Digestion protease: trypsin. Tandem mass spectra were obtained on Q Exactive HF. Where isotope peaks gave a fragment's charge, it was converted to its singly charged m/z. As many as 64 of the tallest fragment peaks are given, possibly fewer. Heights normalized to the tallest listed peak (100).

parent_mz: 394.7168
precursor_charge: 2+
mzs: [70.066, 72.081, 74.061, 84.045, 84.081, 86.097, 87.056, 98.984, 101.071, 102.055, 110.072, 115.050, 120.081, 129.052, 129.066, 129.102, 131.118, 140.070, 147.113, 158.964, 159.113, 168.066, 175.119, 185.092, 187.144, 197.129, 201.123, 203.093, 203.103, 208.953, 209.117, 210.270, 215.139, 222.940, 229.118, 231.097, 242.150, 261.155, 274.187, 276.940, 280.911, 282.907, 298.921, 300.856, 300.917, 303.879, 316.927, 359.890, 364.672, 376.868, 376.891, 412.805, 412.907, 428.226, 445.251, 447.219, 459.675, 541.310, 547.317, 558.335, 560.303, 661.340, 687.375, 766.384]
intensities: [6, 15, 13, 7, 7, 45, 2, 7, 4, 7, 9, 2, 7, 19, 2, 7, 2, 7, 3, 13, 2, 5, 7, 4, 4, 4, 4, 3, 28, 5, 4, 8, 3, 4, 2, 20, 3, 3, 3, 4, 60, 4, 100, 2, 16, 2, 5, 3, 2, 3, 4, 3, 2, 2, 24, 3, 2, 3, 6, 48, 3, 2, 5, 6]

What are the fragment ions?
  72.081 imm(V)
  74.061 a1
  84.045 imm(E-H2O)
  86.097 imm(L/I)
  87.056 imm(N)
  102.055 imm(E)
  175.119 y1
  203.103 a2
  231.097 b2
  274.187 y2
  428.226 y4-NH3
  445.251 y4
  541.310 y5-NH3
  558.335 y5
  687.375 y6

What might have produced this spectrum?
#1 TEIGNVR	99%

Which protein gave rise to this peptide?
Putative archaeal cell division protein CdvA with coiled-coil domain (cdvA, A0A060HL45), residues 182 to 188.